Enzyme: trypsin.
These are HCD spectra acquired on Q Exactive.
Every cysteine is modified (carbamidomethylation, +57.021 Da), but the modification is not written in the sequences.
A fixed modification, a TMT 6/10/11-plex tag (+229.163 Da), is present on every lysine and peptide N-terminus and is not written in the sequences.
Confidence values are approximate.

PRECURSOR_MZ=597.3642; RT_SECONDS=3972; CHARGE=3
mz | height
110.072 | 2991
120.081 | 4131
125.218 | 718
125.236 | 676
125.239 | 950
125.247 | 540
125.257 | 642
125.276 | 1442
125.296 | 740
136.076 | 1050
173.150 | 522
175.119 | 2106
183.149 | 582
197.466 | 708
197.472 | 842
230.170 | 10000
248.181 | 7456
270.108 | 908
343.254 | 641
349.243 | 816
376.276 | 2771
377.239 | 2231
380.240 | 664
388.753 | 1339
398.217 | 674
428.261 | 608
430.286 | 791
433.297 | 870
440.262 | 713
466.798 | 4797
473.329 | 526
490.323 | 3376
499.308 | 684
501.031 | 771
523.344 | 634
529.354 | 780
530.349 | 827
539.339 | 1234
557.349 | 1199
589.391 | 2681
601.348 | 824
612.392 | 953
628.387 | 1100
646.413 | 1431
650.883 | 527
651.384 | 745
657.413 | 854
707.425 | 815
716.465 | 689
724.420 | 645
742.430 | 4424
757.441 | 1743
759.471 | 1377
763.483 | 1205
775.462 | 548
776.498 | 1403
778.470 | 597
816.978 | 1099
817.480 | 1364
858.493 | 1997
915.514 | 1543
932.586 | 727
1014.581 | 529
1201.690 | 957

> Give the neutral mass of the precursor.
A neutral mass of 1789.071 Da follows from (m/z − 1.00728) × 3.

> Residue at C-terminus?
R, arginine.

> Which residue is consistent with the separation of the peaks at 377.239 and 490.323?
The residue matching the gap of 113.084 is leucine or isoleucine (L/I), residue mass 113.084.

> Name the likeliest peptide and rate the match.
FLVGPDGVPFKR
Posterior probability: 0.99

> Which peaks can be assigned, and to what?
{"120.081": "immonium F", "175.119": "y1", "230.170": "tag ion", "270.108": "internal GPD", "349.243": "a1", "377.239": "b1", "380.240": "y4-NH3 2+", "388.753": "y4 2+", "466.798": "y6 2+", "490.323": "b2", "589.391": "b3", "601.348": "y9 2+", "646.413": "b4", "650.883": "y10 2+", "651.384": "y10 2+ 13C", "707.425": "y11 2+", "759.471": "y4-NH3", "776.498": "y4", "858.493": "b6", "915.514": "b7", "932.586": "y6", "1014.581": "b8", "1201.690": "y9"}

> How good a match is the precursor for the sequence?
From the calculated m/z, 597.3625, an error of +2.9 ppm follows.

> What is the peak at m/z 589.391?
The signal at m/z 589.391 corresponds to b3, namely the first 3 residues (FLV), charge 1+.

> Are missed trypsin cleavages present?
1 missed: after K11.